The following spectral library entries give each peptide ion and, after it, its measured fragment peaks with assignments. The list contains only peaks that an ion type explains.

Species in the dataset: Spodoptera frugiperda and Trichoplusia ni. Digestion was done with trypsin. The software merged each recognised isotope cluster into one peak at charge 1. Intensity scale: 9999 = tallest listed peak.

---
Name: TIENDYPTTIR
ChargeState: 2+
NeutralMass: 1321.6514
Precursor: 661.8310
m_z: [136.076,175.119,187.144,215.139,288.205,341.110,344.181,359.121,490.305,570.329,587.352,750.413,865.450,979.482,1090.522,1091.503,1108.527]
relInt: [830,882,8959,2102,566,801,300,758,183,258,7226,5331,1061,4367,888,1038,9999]
ann: ["imm Y","y1","a2","b2","y2","END-H2O internal","b3","END internal","y4","y5-NH3","y5","y6","y7","y8","y9-H2O","y9-NH3","y9"]
Confidence in the match: 99%